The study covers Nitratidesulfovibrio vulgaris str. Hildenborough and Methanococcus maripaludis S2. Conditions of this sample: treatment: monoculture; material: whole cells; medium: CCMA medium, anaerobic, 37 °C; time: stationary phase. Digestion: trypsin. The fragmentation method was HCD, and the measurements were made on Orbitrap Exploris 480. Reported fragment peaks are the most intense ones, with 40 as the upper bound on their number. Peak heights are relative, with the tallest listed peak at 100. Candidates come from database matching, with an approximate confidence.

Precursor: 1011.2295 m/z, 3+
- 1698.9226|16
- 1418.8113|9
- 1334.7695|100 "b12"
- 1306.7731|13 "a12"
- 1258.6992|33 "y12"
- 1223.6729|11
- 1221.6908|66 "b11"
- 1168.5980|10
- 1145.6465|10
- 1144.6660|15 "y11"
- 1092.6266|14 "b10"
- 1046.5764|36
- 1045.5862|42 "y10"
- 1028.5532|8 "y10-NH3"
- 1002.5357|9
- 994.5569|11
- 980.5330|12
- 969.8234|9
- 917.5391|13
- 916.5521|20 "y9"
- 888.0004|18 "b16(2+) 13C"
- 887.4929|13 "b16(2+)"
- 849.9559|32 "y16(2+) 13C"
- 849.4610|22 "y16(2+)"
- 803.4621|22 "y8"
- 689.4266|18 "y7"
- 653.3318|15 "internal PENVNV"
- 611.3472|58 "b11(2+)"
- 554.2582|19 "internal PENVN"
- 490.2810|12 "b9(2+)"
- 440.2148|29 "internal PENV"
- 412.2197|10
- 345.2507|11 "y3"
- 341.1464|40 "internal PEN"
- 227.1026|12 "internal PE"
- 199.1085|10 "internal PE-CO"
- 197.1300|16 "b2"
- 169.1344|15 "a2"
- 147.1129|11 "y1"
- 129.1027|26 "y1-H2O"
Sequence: PVAALIREEIEIPENVNVEINGSTVVVK - 90%
PTMs: none
Elemental formula: C134H227N35O44
Monoisotopic mass: 3030.6601 Da
Error: +2.2 ppm
Bonds covered: 13 of 27
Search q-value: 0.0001
Neutral mass: 3030.667 Da